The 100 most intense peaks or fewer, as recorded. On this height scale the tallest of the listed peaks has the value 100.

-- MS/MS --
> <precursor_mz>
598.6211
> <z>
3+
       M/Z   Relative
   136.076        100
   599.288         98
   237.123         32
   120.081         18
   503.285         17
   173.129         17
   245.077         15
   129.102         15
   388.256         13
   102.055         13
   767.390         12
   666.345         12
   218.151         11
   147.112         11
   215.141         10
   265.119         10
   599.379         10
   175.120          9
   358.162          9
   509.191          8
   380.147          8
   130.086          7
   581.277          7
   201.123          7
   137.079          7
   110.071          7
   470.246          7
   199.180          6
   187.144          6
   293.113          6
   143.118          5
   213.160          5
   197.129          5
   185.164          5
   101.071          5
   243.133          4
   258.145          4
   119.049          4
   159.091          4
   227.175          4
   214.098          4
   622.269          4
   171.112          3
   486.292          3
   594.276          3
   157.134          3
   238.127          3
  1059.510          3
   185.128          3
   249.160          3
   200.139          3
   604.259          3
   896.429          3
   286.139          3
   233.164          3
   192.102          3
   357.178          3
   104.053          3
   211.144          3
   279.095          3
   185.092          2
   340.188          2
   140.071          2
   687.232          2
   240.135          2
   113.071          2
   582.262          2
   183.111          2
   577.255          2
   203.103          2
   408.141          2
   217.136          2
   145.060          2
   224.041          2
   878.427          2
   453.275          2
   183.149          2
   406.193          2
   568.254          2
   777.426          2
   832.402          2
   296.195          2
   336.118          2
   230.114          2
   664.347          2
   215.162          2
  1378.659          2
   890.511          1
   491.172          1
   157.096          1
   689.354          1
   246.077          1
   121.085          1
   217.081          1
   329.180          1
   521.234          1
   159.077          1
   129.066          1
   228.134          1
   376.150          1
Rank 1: TYDEILYETYN[Deamidated]GIAK
Assignment confidence: very high, 99%
Modified residues: deamidation on N11 | Molecular formula: C82H120N16O29 | Error: +0.4 ppm | Intensity explained: 57% | Bonds covered: 12 of 14 | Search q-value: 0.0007 | Protein match: 1,4-dihydroxy-2-naphthoyl-CoA synthase (menB, P23966) | Location: 9-23 | Species: Bacillus subtilis | Residues the ladder does not order: T1-Y2, G12-I13
Matched peaks:
102.055 immonium E
129.102 y1-H2O
130.086 y1-NH3
136.076 immonium Y
137.079 immonium Y isotope
143.118 internal GI-CO
147.112 y1
157.134 internal IA-CO
171.112 internal GI
185.128 internal IA
199.180 internal IL-CO
200.139 y2-H2O
201.123 y2-NH3
215.141 internal EI-CO
217.081 internal DE-CO
218.151 y2
227.175 internal IL
237.123 a2
238.127 a2 isotope
243.133 internal EI
245.077 internal DE
265.119 b2
279.095 internal YD
286.139 internal N[Deamidated]GI
293.113 internal YE
336.118 internal YN[Deamidated]G
357.178 internal N[Deamidated]GIA
358.162 internal DEI
380.147 b3
388.256 y4
408.141 internal YDE
491.172 b4-H2O
503.285 y5
509.191 b4
594.276 a5
604.259 b5-H2O
622.269 b5
666.345 y6
767.390 y7
878.427 y8-H2O
896.429 y8
1059.510 y9

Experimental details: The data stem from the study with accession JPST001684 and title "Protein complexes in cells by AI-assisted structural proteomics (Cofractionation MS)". Derived from Bacillus subtilis subsp. subtilis str. 168. Sample conditions: strain: 168. The enzyme used for digestion was trypsin. Acquired on Q Exactive.